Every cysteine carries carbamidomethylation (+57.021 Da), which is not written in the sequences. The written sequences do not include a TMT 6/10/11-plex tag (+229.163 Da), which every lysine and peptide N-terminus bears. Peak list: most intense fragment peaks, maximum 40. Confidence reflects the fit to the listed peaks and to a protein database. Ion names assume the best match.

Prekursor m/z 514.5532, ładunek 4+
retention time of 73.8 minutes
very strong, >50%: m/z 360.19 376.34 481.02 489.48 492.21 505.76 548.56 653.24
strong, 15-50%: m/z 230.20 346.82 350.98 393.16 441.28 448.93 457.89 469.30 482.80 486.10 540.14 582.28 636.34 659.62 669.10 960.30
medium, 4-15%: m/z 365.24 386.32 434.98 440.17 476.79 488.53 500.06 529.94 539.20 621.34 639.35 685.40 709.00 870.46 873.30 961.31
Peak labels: 360.19: y5 2+, 440.17: y9 3+, 441.28: b3, 469.30: y3, 481.02: y8 2+, 492.21: b11 3+, 529.94: b12 3+, 539.20: y12 3+ or b7-H2O 2+, 548.56: b7 2+, 582.28: y4, 621.34: b5-H2O, 639.35: b5, 659.62: y9 2+, 669.10: b10 2+, 709.00: y10 2+, 960.30: y8, 961.31: y8 M+1
Proposed sequence: GPGPTVKPSGHLFFR
Posterior probability: 0.99
Other contenders: nothing close
Modified residues: only the fixed ones; Calculated mass: 2054.1831 Da; Mass error: +0.3 ppm; Matched intensity: 47%; Bonds covered: 7 of 14; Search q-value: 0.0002; Protein: BRO1 domain-containing protein BROX (BROX, Q5VW32); Protein positions: 296-310; Taxon: Homo sapiens; Neutral mass: 2054.184 Da; Stretches of unproven order: G1-G3, P4-T5, P8-G10, F13-R15

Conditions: The sample was taken from Homo sapiens. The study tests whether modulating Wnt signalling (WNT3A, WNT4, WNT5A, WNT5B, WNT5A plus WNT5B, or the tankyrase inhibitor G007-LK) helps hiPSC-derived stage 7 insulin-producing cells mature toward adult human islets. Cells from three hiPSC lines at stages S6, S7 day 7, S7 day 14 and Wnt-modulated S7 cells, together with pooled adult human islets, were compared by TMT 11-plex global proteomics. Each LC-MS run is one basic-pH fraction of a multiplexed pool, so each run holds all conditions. Recorded for this sample: run type: fraction series; material: hiPSC-derived pancreatic endocrine cells and adult pancreatic islets (mixed in TMT pool); extract: basic pH reversed-phase peptide fraction. The digesting enzyme was trypsin. Acquisition: CID on Orbitrap Fusion. Expect fragment mass errors of up to 0.5 m/z.